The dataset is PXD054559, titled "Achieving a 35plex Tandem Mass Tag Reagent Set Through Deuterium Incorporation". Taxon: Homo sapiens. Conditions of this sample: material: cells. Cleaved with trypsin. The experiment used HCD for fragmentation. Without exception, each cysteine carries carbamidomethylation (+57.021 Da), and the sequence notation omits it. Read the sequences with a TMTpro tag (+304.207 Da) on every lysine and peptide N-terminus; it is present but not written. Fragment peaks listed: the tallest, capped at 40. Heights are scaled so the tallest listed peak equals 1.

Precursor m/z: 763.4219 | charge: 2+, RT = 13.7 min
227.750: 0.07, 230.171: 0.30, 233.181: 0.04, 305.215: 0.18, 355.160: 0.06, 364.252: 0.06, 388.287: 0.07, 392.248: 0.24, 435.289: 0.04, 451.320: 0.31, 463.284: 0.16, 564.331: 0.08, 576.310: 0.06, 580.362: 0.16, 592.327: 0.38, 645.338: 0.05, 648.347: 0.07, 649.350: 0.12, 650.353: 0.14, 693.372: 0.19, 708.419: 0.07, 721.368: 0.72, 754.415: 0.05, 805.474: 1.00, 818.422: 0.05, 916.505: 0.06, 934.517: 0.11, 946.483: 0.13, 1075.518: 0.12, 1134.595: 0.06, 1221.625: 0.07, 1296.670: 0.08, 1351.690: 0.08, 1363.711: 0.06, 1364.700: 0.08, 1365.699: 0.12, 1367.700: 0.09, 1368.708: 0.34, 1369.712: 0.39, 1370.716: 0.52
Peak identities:
mz,ion
305.215,intact tag
355.160,EPQ internal
364.252,a1
392.248,b1
435.289,a2
451.320,y1
463.284,b2
564.331,a3
580.362,y2
592.327,b3
693.372,a4
708.419,y3
721.368,b4
754.415,parent-H2O^2
805.474,y4
818.422,b5
916.505,y5-H2O
934.517,y5
946.483,b6
1075.518,b7
1134.595,y7
Interpretation: SAEEPQEK (99%)
Theoretical neutral mass: 1524.8281 Da
Intensity explained: 61%
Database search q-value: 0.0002
Protein: Nuclear autoantigenic sperm protein (NASP, P49321)
Taxon: Homo sapiens
Neutral mass: 1524.829 Da
Residues the ladder does not order: none